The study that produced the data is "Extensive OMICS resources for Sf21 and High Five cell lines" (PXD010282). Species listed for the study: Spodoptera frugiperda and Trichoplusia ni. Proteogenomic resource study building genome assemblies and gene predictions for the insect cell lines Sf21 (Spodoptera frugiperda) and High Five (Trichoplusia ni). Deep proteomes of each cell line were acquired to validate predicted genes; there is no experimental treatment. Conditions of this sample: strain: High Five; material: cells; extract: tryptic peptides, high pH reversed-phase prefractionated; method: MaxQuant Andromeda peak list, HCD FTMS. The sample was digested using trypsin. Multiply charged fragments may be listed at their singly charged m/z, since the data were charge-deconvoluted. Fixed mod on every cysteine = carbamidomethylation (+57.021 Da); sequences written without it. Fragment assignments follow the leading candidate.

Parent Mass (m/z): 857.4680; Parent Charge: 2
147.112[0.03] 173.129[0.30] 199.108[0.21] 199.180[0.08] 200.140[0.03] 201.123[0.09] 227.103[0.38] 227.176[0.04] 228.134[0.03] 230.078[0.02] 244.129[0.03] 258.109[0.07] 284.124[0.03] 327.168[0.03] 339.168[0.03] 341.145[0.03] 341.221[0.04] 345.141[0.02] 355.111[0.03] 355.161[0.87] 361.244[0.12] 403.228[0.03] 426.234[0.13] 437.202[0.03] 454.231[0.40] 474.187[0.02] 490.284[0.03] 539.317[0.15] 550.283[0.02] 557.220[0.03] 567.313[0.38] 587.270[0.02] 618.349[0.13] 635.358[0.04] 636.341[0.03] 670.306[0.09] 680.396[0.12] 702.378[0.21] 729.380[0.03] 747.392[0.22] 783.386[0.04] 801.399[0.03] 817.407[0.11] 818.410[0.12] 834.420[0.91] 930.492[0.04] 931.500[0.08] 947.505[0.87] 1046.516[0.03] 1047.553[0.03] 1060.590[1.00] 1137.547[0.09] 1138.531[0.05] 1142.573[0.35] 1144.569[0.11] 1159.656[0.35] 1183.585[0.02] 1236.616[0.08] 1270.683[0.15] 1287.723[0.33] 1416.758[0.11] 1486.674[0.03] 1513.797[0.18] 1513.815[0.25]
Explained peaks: 147.112 y_1 +K, 361.244 y_3 +TL, 490.284 y_4 +E, 618.349 y_5 +Q, 747.392 y_6 +E, 834.420 y_7 +S, 947.505 y_8 +I, 1060.590 y_9 +L, 1159.656 y_10 +V, 1287.723 y_11 +Q, 1416.758 y_12 +E, 1513.815 y_13 +P, 201.123 b_2 +TV, 729.380 y_6-H2O, 1270.683 y_11-NH3, 635.358 y_11-H2O++, 636.341 b_6-H2O, 173.129 a_2, 199.108 internal PE-CO, 199.180 internal LI-CO, 200.140 internal QV-CO, 227.103 internal PE, 227.176 internal LI, 228.134 internal QV, 258.109 internal EQ, 341.221 internal QVL, 345.141 internal SEQ, 355.161 internal PEQ, 454.231 internal VPEQ, 567.313 internal PEQVL, 680.396 internal PEQVLI
Top candidate: TVPEQVLISEQETLK 0.99
Modified residues: none
Elemental formula: C75H128N18O27
Calculated monoisotopic mass: 1712.9196 Da
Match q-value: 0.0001
Observed mass: 1712.921 Da
Stretches of unproven order: T1-V2, T13-L14